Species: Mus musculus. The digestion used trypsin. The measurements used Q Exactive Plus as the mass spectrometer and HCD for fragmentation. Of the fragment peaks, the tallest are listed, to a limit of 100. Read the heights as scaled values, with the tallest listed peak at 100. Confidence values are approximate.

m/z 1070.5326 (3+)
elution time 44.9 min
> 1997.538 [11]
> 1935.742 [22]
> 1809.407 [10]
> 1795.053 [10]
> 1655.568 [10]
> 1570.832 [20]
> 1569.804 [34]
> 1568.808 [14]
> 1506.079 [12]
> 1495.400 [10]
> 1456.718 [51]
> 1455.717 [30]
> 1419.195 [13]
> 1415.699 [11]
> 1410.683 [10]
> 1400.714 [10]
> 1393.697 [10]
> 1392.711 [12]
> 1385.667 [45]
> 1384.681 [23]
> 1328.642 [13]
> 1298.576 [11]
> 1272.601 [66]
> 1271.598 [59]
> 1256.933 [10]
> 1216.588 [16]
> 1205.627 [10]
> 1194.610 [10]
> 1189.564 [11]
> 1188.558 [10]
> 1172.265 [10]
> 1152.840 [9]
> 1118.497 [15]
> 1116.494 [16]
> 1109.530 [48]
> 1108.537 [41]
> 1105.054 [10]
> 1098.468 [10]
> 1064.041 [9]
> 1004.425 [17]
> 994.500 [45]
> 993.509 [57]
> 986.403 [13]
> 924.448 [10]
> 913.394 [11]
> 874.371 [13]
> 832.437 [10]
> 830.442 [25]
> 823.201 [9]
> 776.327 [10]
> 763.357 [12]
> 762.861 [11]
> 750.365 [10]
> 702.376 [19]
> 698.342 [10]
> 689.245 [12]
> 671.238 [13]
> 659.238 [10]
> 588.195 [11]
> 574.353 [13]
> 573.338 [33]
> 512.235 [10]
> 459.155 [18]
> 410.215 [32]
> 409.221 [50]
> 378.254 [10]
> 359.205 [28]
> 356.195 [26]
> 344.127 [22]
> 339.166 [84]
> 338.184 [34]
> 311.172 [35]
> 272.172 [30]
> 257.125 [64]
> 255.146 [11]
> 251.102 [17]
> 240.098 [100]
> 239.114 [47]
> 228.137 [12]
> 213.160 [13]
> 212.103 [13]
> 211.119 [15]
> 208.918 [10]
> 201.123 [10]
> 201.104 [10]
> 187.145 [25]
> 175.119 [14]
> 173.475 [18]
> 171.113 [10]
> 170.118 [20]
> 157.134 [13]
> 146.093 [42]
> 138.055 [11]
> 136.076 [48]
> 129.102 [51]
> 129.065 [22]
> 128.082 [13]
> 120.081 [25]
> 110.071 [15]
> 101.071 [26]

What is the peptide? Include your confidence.
- QQVAPMDDETGKELVLALYDYQEK[+86.0368]SPR [90%]

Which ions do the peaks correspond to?
a1: 101.071
immonium Y: 136.076
int(VA): 171.113
y1: 175.119
int(LV): 213.160
int(QV): 228.137
b2-H2O: 239.114
b2-NH3: 240.098
y2-NH3: 255.146
b2: 257.125
y2: 272.172
b3-H2O: 338.184
b3-NH3: 339.166
int(PMD): 344.127
b3: 356.195
y3: 359.205
b4-H2O: 409.221
int(PMDD): 459.155
y4: 573.338
int(PMDDE): 588.195
int(PMDDET): 689.245
y5: 702.376
b14-H2O^2+: 762.861
b14-NH3^2+: 763.357
y6: 830.442
y7: 993.509
y8: 1108.537
y9: 1271.598
y9 13C: 1272.601
y10: 1384.681
y24-NH3^2+: 1419.195
y11: 1455.717
y11 13C: 1456.718
y12: 1568.808

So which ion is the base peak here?
mz=240.098; ion=b2-NH3; description=the first 2 residues (QQ), charge 1+ after loss of ammonia